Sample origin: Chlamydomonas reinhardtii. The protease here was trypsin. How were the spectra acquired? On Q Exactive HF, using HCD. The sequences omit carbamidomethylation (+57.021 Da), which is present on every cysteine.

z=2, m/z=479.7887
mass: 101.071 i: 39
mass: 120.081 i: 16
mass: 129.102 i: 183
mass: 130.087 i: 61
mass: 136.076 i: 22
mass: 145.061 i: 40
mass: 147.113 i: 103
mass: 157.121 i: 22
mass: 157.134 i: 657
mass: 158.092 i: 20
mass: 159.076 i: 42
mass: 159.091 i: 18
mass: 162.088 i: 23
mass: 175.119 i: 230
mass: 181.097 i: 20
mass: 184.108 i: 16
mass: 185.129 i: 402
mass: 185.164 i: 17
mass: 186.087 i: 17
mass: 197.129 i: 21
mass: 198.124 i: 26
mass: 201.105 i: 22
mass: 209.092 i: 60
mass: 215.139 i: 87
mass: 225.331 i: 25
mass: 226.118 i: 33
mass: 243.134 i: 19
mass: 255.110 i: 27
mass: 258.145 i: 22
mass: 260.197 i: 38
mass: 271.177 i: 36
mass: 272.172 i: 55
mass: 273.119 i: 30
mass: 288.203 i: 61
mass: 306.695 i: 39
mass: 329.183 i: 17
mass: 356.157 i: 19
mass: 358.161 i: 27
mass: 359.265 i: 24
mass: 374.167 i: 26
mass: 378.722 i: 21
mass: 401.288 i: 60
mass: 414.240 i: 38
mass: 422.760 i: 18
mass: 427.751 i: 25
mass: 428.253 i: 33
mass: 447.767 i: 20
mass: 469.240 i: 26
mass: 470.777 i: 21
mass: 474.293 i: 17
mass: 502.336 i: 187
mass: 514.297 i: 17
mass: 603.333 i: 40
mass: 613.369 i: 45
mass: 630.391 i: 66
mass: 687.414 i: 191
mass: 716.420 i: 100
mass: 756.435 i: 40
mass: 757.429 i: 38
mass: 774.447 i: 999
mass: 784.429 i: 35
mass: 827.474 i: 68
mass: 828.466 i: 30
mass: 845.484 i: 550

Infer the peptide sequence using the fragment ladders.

The precursor sits at m/z 479.7887 with charge 2+, so the neutral mass is 957.563 Da.

y ions: C-terminus first, starting mass water plus a proton (19.018):
y1 175.119: +156.101 = R
y2 288.203: +113.084 = L/I
y3 401.288: +113.085 = L/I
y4 502.336: +101.048 = T
y5 630.391: +128.055 = Q
y6 687.414: +57.023 = G
y7 774.447: +87.033 = S
y8 845.484: +71.037 = A
MH+ exceeds the last y ion by 113.09, corresponding to L/I

Take a proton (1.007) as the start and read the b series from the N-terminus:
b2 185.129: +184.122 = possibly A + L/I
b4 329.183: +144.054 = possibly G + S

The matched peptide is IASGQTLLR, calculated mass 957.561 Da. These steps cannot tell L from I.

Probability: 99%
Matched peaks:
| m/z | ion |
|---|---|
| 101.071 | immonium Q |
| 145.061 | SG internal |
| 157.134 | a(2)+ |
| 158.092 | y(1)-NH3+ |
| 159.076 | AS internal |
| 175.119 | y(1)+ |
| 185.129 | b(2)+ |
| 186.087 | GQ internal |
| 197.129 | TL-H2O internal |
| 215.139 | TL internal |
| 255.110 | SGQ-H2O internal |
| 271.177 | y(2)-NH3+ |
| 273.119 | SGQ internal |
| 288.203 | y(2)+ |
| 306.695 | y(5)-H2O++ |
| 329.183 | b(4)+ |
| 374.167 | SGQT internal |
| 378.722 | y(7)-H2O++ |
| 401.288 | y(3)+ |
| 414.240 | y(8)-H2O++ |
| 502.336 | y(4)+ |
| 613.369 | y(5)-NH3+ |
| 630.391 | y(5)+ |
| 687.414 | y(6)+ |
| 756.435 | y(7)-H2O+ |
| 774.447 | y(7)+ |
| 827.474 | y(8)-H2O+ |
| 845.484 | y(8)+ |